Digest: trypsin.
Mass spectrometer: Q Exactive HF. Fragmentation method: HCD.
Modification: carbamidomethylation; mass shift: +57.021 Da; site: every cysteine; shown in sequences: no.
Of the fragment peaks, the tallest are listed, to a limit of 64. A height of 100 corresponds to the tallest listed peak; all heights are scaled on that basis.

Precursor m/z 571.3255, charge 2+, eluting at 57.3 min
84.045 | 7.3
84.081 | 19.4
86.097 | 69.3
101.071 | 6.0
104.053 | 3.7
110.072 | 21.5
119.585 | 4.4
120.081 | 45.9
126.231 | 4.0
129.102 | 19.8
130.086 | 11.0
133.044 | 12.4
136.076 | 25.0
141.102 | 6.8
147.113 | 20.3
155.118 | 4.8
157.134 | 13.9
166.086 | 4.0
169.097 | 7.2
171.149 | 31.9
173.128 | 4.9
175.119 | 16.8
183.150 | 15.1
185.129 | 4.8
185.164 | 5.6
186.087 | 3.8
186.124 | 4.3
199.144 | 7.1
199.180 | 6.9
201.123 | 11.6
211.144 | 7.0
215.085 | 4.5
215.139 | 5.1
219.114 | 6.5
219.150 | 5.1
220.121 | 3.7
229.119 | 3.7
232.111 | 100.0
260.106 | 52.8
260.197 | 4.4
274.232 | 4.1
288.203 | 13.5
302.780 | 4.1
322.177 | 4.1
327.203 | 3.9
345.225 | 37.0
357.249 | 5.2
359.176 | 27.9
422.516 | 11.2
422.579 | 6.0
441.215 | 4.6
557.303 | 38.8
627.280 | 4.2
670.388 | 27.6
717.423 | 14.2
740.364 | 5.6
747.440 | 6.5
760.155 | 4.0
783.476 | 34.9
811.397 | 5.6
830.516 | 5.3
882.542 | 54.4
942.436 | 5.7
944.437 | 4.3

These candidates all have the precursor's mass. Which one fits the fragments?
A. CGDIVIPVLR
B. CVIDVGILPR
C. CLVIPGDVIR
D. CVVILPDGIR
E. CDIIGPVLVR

Choice D, CVVILPDGIR. The b and y ions that match come to 2 for A, 3 for B, 2 for C, 9 for D and 1 for E.

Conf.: very high
Marked peaks:
86.097	Imm-L/I
133.044	a1+
175.119	y1+
183.150	internal-LP-CO
211.144	internal-LP
232.111	a2+
260.106	b2+
288.203	y2+
345.225	y3+
359.176	b3+
557.303	y5+
670.388	y6+
783.476	y7+
882.542	y8+
Likely interfering peptide: VVMALGEYMK (2+, m/z 570.79): y1+ 147.113, b2+ 199.144, y3+ 441.215, y5+ 627.280, y6+ 740.364, y7+ 811.397